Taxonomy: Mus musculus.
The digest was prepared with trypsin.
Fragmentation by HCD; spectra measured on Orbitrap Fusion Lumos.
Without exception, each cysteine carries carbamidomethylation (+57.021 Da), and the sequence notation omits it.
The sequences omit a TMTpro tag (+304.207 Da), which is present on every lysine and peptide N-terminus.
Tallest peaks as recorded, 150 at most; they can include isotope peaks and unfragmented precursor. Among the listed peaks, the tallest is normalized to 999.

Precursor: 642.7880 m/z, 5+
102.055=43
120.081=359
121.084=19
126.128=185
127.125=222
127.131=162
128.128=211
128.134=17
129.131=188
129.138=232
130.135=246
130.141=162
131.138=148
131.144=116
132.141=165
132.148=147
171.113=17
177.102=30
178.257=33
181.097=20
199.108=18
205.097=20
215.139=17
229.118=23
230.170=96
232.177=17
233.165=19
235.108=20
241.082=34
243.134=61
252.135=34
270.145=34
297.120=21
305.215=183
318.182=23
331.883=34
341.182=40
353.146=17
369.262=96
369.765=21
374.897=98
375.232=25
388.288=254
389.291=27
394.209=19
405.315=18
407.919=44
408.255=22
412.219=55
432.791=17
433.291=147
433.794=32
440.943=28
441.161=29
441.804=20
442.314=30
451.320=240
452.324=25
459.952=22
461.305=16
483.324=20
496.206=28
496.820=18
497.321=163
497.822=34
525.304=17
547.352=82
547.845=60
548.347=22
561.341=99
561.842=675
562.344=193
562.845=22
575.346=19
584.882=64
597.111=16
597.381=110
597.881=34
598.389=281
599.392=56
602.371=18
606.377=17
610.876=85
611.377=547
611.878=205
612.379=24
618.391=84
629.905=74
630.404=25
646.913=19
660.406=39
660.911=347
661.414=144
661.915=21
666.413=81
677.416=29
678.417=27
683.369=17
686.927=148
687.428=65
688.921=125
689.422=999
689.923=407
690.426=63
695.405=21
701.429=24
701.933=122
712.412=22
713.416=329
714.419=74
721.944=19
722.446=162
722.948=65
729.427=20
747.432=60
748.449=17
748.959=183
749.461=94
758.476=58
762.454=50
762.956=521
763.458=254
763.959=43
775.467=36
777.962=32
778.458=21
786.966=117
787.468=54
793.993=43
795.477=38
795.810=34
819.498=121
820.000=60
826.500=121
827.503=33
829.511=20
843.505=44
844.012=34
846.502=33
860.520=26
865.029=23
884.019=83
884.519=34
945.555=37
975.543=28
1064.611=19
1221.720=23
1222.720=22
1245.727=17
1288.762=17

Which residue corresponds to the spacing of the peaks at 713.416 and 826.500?
The gap amounts to 113.084; the matching residue is leucine or isoleucine (L/I) at residue mass 113.084.

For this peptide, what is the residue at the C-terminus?
Lysine (K)

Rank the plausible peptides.
KQQEVVGFLEANKIDFK 99%

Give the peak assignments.
y1 451.320, y2 598.389, y3 713.416, y4 826.500, y5++ 629.905, y6++ 686.927, y7++ 722.446, y8++ 786.966, y9++ 843.505, y11++ 945.555, b1++ 369.262, b2++ 433.291, b3++ 497.321, b4++ 561.842, b5++ 611.377, b6++ 660.911, b7++ 689.422, b8++ 762.956, b9++ 819.498, b10++ 884.019, b13+++ 795.477, y3-H2O 695.405, y8-H2O++ 777.962, b5-H2O++ 602.371, int. GF-CO 177.102, int. GF 205.097, int. LE-CO 215.139, int. EV 229.118, int. LE 243.134, int. GFL 318.182, int. NK 547.352, int. ANK 618.391, int. EANK 747.432, int. NKID 775.467, Imm-E 102.055, Imm-F 120.081, cleaved tag 305.215, reporter 126.128, reporter 127.125, reporter 127.131, reporter 128.128, reporter 128.134, reporter 129.131, reporter 129.138, reporter 130.135, reporter 130.141, reporter 131.138, reporter 131.144, reporter 132.141, reporter 132.148, Imm-F iso1 121.084, b1++ iso1 369.765, b2++ iso1 433.794, y1 iso1 452.324, b3++ iso1 497.822, b4++ iso1 562.344, b4++ iso2 562.845, y2 iso1 599.392, b5++ iso1 611.878, b5++ iso2 612.379, y5++ iso1 630.404, b6++ iso1 661.414, b6++ iso2 661.915, y6++ iso1 687.428, b7++ iso1 689.923, b7++ iso2 690.426, y3 iso1 714.419, y7++ iso1 722.948, b8++ iso1 763.458, b8++ iso2 763.959, y8-H2O++ iso1 778.458, y8++ iso1 787.468, b13+++ iso1 795.810, b9++ iso1 820.000, y4 iso1 827.503, y9++ iso1 844.012, b10++ iso1 884.519